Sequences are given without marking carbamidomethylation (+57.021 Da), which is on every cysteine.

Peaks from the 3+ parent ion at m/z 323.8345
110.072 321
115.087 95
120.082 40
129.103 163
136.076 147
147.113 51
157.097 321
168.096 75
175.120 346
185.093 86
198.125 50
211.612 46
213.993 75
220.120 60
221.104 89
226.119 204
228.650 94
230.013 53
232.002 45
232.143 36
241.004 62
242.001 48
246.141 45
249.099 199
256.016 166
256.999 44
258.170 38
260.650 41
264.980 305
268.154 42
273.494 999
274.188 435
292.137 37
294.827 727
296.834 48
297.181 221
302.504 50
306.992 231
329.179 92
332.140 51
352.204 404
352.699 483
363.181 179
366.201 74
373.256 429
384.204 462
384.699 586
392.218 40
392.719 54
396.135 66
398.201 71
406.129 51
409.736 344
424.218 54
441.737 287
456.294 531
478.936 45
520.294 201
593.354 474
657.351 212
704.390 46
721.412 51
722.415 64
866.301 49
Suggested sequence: SPQHM(ox)VVR (90%)
Elemental formula: C40H68N14O12S
Theoretical neutral mass: 968.4862 Da
Source protein: Histidine--tRNA ligase, mitochondrial (HARS2, P49590)
Measured neutral mass: 968.482 Da
Order taken from the database: none
Ions assigned:
110.072 321 immonium H
115.087 95 ?
120.082 40 ?
129.103 163 ?
136.076 147 ?
147.113 51 ?
157.097 321 a2
168.096 75 ?
175.120 346 y1
185.093 86 b2
198.125 50 ?
211.612 46 ?
213.993 75 ?
220.120 60 ?
221.104 89 ?
226.119 204 ?
228.650 94 y4-CH4SO^2
230.013 53 ?
232.002 45 ?
232.143 36 ?
241.004 62 ?
242.001 48 ?
246.141 45 ?
249.099 199 ?
256.016 166 ?
256.999 44 ?
258.170 38 ?
260.650 41 y4^2
264.980 305 ?
268.154 42 ?
273.494 999 ?
274.188 435 y2
292.137 37 ?
294.827 727 y7^3
296.834 48 ?
297.181 221 y5-CH4SO^2
302.504 50 p-CH4SO^3
306.992 231 ?
329.179 92 y5^2
332.140 51 ?
352.204 404 ?
352.699 483 ?
363.181 179 int. PQH
366.201 74 ?
373.256 429 y3
384.204 462 ?
384.699 586 y6-NH3^2
392.218 40 ?
392.719 54 ?
396.135 66 ?
398.201 71 b7^2
406.129 51 ?
409.736 344 y7-CH4SO^2
424.218 54 ?
441.737 287 y7^2
456.294 531 y4-CH4SO
478.936 45 ?
520.294 201 y4
593.354 474 y5-CH4SO
657.351 212 y5
704.390 46 ?
721.412 51 y6-CH4SO
722.415 64 ?
866.301 49 ?

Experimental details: The specimen is from Homo sapiens. Fragmentation used: HCD.